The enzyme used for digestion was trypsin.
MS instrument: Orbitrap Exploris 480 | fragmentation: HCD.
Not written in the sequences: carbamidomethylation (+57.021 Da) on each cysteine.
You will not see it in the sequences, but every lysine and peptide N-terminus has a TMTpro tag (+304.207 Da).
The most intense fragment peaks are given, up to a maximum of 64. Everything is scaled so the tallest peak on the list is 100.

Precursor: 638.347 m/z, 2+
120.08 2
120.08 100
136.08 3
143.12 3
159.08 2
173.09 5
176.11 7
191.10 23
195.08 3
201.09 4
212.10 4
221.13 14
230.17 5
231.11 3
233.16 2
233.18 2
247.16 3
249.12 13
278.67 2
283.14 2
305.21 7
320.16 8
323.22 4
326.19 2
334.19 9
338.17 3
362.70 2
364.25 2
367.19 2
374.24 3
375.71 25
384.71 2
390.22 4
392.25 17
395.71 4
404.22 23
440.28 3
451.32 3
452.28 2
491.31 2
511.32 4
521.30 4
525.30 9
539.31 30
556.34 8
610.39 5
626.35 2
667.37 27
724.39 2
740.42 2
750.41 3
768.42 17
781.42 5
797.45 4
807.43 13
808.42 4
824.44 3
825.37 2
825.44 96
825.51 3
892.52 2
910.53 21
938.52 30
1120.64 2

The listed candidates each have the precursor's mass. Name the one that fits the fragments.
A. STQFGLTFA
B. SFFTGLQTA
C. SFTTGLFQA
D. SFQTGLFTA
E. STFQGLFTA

Answer: D
Matched fragment ions of the b and y series: 5 for A, 3 for B, 2 for C, 8 for D and 6 for E.

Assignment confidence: secure
Fragment annotation: immonium F = 120.08 | int(TG) = 159.08 | y2-H2O = 173.09 | y2 = 191.10 | int(FT-CO) = 221.13 | int(FT-H2O) = 231.11 | int(FT) = 249.12 | tag ion = 305.21 | y3-H2O = 320.16 | y3 = 338.17 | a1 = 364.25 | b1 = 392.25 | a2 = 511.32 | b2-H2O = 521.30 | b2 = 539.31 | b3 = 667.37 | a4 = 740.42 | b4-H2O = 750.41 | b4 = 768.42 | a5 = 797.45 | b5-H2O = 807.43 | b5 = 825.44 | a6 = 910.53 | b6 = 938.52